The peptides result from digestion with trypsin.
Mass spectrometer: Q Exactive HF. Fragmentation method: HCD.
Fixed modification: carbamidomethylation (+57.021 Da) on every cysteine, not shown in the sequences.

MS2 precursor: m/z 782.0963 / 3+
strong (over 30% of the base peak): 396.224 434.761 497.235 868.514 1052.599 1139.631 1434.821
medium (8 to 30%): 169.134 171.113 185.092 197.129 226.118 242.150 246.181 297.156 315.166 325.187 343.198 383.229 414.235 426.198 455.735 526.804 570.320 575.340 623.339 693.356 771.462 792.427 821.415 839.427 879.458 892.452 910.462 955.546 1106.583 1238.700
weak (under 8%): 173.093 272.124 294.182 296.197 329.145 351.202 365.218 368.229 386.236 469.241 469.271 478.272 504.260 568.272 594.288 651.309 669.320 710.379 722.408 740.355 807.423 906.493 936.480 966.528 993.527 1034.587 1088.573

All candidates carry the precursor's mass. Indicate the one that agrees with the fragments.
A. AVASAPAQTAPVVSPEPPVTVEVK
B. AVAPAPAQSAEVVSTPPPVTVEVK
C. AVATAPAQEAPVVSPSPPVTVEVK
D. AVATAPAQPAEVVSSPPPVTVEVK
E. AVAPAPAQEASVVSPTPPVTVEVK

It is C, AVATAPAQEAPVVSPSPPVTVEVK.

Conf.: 99%
Peak assignments: int. PV-CO at 169.134 | b(2) at 171.113 | int. AT at 173.093 | int. SP at 185.092 | int. PV at 197.129 | b(3) at 242.150 | y(2) at 246.181 | int. SPS at 272.124 | int. PPV at 294.182 | int. PVV at 296.197 | int. PAQ at 297.156 | b(4)-H2O at 325.187 | int. AQE at 329.145 | b(4) at 343.198 | int. PVVS at 383.229 | y(7) 2+ at 386.236 | b(5)-H2O at 396.224 | b(5) at 414.235 | int. PAQE at 426.198 | y(8) 2+ at 434.761 | y(9)-H2O 2+ at 469.271 | y(9) 2+ at 478.272 | int. PAQEA at 497.235 | y(10) 2+ at 526.804 | y(11) 2+ at 570.320 | y(5) at 575.340 | int. PAQEAP at 594.288 | int. PPVTVE at 623.339 | b(8)-NH3 at 693.356 | b(8) at 710.379 | y(7) at 771.462 | b(9)-H2O at 821.415 | b(9) at 839.427 | y(8) at 868.514 | b(10)-H2O at 892.452 | b(10) at 910.462 | y(9) at 955.546 | y(10)-H2O at 1034.587 | y(10) at 1052.599 | b(12)-H2O at 1088.573 | b(12) at 1106.583 | y(11) at 1139.631 | y(12) at 1238.700 | y(14) at 1434.821